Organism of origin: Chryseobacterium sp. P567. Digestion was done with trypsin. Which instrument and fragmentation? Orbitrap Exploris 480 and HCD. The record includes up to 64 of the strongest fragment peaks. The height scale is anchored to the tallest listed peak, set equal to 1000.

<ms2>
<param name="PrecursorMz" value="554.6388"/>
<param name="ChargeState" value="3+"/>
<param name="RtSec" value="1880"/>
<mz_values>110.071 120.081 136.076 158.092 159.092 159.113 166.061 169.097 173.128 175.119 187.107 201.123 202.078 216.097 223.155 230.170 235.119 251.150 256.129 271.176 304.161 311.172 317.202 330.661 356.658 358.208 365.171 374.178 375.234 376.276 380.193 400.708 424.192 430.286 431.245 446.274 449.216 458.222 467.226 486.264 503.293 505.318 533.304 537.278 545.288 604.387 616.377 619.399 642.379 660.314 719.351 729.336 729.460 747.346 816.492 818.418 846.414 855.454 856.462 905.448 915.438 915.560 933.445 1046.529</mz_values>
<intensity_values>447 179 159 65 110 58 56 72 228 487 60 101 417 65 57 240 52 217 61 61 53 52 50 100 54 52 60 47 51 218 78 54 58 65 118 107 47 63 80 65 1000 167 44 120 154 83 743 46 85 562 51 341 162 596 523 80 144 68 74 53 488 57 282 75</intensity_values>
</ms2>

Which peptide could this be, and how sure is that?
[+229.1629]-SNNDSVSIIGASLR (99%)

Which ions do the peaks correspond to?
158.092: y1-NH3
159.113: internal SV-CO
169.097: internal SV-H2O
173.128: internal SI-CO
175.119: y1
187.107: internal SV
201.123: internal SI
216.097: internal GAS
230.170: whole tag
271.176: y2-NH3
317.202: b1
358.208: y3-NH3
375.234: y3
431.245: b2
446.274: y4
486.264: y5-NH3
503.293: y5
545.288: b3
616.377: y6
660.314: b4
719.351: a5
729.336: b5-H2O
729.460: y7
747.346: b5
816.492: y8
818.418: a6
846.414: b6
905.448: a7
915.438: b7-H2O
915.560: y9
933.445: b7
1046.529: b8

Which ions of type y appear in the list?
y1, y3, y4, y5, y6, y7, y8 and y9.